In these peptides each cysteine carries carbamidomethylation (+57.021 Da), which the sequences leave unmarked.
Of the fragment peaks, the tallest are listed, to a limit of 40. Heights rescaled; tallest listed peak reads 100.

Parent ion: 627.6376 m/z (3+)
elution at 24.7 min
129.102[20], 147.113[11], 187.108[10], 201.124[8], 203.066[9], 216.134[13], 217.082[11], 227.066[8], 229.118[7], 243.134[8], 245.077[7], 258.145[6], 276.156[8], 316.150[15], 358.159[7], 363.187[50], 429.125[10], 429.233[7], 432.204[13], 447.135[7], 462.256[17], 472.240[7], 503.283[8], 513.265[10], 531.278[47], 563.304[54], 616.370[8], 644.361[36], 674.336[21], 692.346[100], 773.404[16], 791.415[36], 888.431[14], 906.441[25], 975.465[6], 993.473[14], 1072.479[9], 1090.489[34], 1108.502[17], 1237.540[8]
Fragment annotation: y1-H2O (129.10), y1 (147.11), VS internal (187.11), TV internal (201.12), DS internal (203.07), b2 (216.13), SE internal (217.08), ED-H2O internal (227.07), EV internal (229.12), IE internal (243.13), ED internal (245.08), y2-H2O (258.15), y2 (276.16), SEV internal (316.15), IED internal (358.16), y3 (363.19), SEVI internal (429.23), b4 (432.20), EDSD internal (447.14), y4 (462.26), a5 (503.28), b5-H2O (513.27), b5 (531.28), y5 (563.30), a6 (616.37), b6 (644.36), y6-H2O (674.34), y6 (692.35), b7 (773.40), y7 (791.42), b8 (888.43), y8 (906.44), b9 (975.47), y9 (993.47), b10-H2O (1072.48), b10 (1090.49), y10 (1108.50), y11 (1237.54)
Shortlist: {"SKSEVIEDSDVETVSEK": "99%"}
Precursor mass error: +0.6 ppm
Precursor neutral mass: 1879.891 Da

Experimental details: The sample: run type: standard. Precursor fragmentation: HCD. The sample consists of synthetic peptides.